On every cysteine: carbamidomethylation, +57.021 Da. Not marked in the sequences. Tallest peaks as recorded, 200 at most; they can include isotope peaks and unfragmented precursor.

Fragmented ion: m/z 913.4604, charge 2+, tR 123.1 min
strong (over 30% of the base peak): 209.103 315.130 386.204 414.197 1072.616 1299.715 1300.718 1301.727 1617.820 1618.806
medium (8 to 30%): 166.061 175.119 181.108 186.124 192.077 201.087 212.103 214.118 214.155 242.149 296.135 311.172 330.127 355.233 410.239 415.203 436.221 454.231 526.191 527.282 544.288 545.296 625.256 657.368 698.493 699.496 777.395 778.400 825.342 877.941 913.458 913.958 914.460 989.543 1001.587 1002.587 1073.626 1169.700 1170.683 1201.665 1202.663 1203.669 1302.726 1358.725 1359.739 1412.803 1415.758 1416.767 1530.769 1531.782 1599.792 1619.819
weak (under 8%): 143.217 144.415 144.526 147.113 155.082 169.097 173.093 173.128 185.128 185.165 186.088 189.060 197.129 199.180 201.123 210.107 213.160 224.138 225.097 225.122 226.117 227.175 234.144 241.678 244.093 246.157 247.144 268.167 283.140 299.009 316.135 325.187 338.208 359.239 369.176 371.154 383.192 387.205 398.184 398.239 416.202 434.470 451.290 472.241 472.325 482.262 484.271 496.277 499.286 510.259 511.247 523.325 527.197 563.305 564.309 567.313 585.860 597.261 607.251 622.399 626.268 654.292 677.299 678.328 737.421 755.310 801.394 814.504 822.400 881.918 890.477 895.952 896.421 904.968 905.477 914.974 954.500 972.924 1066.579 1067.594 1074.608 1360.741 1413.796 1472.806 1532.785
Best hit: AHSDDVEAGMDLILIAR
Certainty: 99%
Modified residues: none
Chemical formula: C77H128N22O27S
Monoisotopic mass: 1824.9040 Da
Cleavages seen: 13 of 16
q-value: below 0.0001
Protein match: Phosphate-specific transport system accessory protein PhoU (B9G79_13525, A0A1Z3NAQ3)
Precursor neutral mass: 1824.906 Da
Stretches of unproven order: G9-D11
Interpreted peaks: 175.119: y1+, 181.108: a2+, 209.103: b2+, 210.107: b2+ 13C, 246.157: y2+, 296.135: b3+, 330.127: int(DDV), 359.239: y3+, 472.325: y4+, 526.191: b5+, 527.197: b5+ 13C, 597.261: a6+, 607.251: b6-H2O+, 625.256: b6+, 698.493: y6+, 699.496: y6+ 13C, 825.342: b8+, 877.941: y16++, 913.458: precursor++, 913.958: precursor++ 13C, 914.460: precursor++ 13C2, 1001.587: y9+, 1002.587: y9+ 13C, 1072.616: y10+, 1073.626: y10+ 13C, 1201.665: y11+, 1415.758: y13+, 1416.767: y13+ 13C, 1530.769: y14+, 1531.782: y14+ 13C, 1532.785: y14+ 13C2, 1599.792: y15-H2O+, 1617.820: y15+
Likely co-fragmented peptide: AENVIPNVVIVDSEISK, 2+, precursor 913.50. Ions: 147.113: y1+, 201.087: b2+, 234.144: y2+, 315.130: b3+, 414.197: b4+, 527.282: b5+, 563.305: y5+, 678.328: y6+, 777.395: y7+, 1202.663: y11+, 1299.715: y12+, 1412.803: y13+

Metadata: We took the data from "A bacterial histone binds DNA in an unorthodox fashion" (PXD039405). Experimental condition: organism: Bdellovibrio bacteriovorus; material: cells; extract: whole cell extract; method: Q Exactive, HCD, 120 min gradient. Digested with trypsin. Fragmentation by HCD.